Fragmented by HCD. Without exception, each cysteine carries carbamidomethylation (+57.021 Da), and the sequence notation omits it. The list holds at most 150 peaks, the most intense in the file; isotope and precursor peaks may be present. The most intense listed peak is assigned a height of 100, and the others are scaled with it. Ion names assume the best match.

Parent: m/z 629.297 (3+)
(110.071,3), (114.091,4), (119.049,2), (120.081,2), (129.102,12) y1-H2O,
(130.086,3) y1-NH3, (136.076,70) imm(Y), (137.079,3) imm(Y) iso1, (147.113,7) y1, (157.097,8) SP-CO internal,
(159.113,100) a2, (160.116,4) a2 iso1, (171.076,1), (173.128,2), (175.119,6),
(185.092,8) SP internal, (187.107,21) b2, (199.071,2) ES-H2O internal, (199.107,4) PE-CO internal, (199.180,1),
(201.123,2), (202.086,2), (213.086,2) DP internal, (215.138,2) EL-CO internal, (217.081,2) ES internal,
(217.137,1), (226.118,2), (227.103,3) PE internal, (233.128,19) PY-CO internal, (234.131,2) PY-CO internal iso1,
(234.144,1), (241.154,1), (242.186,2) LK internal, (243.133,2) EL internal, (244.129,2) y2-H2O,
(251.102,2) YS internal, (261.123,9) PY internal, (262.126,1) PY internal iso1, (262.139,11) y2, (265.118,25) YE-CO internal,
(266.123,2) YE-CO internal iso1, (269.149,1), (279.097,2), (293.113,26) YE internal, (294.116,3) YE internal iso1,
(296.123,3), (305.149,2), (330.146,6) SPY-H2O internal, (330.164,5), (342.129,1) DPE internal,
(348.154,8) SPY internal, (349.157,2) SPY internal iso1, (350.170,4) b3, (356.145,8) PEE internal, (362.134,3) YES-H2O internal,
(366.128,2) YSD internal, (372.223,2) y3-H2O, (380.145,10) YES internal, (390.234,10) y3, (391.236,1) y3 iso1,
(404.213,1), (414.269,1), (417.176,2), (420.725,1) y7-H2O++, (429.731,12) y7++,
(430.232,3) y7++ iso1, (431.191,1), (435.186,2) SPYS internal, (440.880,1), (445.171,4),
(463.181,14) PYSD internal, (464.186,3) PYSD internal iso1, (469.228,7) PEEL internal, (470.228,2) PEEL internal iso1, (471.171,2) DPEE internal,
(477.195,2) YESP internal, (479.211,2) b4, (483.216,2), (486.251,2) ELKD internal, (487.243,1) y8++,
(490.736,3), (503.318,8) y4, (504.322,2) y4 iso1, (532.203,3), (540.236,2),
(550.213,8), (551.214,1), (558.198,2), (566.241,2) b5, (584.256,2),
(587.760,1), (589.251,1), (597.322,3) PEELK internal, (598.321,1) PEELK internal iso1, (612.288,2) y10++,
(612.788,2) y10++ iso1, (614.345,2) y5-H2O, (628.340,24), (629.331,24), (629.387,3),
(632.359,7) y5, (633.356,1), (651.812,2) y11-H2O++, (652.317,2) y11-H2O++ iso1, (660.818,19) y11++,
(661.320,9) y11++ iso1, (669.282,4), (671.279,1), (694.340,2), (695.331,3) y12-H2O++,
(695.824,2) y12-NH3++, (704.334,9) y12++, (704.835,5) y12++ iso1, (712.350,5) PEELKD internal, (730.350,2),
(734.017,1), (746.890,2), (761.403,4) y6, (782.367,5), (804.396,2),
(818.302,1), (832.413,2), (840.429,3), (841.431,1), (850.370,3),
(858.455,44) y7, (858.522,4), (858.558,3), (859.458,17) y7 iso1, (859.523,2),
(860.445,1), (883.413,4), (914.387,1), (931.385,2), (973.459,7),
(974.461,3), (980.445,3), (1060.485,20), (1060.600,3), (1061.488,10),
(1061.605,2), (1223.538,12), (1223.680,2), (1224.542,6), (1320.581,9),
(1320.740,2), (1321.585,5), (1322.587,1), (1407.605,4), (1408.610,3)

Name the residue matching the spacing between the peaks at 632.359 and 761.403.
With a residue mass of 129.043, glutamate (E) matches the gap of 129.044.

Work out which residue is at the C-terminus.
Lysine, i.e. K.

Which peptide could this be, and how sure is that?
1) SVYESPYSDPEELKDK	0.99

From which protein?
Tyrosine-protein kinase ZAP-70 (ZAP70, P43403), residues 313 to 328.

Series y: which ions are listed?
y1, y2, y3, y4, y5, y6, y7, y8, y10, y11 and y12.

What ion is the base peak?
The ion a2 accounts for m/z 159.113: the first 2 residues (SV), charge 1+, minus CO.

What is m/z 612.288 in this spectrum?
The ion y10++ gives the peak at m/z 612.288; it corresponds to the last 10 residues (YSDPEELKDK), charge 2+.